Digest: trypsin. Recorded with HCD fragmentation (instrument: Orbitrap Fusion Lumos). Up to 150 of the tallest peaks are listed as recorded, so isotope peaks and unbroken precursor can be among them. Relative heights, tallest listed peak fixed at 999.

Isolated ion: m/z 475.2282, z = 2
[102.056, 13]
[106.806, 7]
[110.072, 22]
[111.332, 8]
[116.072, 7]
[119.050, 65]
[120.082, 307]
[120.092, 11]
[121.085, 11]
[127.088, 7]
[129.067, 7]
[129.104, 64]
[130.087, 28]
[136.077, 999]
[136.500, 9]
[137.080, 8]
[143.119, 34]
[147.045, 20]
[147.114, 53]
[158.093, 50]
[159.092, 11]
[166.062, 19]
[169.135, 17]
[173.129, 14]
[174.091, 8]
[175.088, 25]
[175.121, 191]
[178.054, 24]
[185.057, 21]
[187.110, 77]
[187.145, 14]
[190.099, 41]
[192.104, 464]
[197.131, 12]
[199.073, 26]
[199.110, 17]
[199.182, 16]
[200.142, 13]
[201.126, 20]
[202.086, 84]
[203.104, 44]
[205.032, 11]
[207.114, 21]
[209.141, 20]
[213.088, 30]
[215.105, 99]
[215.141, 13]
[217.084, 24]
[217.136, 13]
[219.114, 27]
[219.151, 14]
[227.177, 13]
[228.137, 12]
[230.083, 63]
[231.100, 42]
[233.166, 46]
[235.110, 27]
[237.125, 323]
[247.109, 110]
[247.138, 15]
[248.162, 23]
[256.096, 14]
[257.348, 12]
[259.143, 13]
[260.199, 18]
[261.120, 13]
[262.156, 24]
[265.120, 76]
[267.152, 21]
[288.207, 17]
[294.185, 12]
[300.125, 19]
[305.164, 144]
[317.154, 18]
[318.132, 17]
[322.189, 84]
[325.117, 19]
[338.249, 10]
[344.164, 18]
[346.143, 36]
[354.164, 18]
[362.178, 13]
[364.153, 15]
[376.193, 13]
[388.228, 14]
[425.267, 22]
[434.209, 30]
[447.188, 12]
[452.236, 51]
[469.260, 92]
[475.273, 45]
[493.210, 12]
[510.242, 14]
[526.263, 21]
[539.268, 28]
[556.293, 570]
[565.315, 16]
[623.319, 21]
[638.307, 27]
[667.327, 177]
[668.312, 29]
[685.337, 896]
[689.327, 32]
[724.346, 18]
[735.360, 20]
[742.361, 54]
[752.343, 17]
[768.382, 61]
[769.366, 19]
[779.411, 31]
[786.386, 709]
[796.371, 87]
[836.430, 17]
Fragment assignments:
175.121  y1 +R
322.189  y2 +F
469.260  y3 +F
556.293  y4 +S
685.337  y5 +E
786.386  y6 +T
265.120  b2 +YT
158.093  y1-NH3
305.164  y2-NH3
452.236  y3-NH3
539.268  y4-NH3
667.327  y5-H2O
668.312  y5-NH3
768.382  y6-H2O
769.366  y6-NH3
247.109  b2-H2O
237.125  a2
199.073  int ES-H2O
203.104  int TE-CO
207.114  int SF-CO
213.088  int TE-H2O
217.084  int ES
231.100  int TE
235.110  int SF
318.132  int TES
346.143  int ESF-H2O
364.153  int ESF
102.056  immonium E
120.082  immonium F
136.077  immonium Y
121.085  immonium F iso1
137.080  immonium Y iso1
Hits: {"YTESFFR": 0.99}
Molecular formula: C45H60N10O13; Theoretical neutral mass: 948.4341 Da; Intensity explained: 69%; Bond coverage: 6 of 6; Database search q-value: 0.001; Stretches of unproven order: none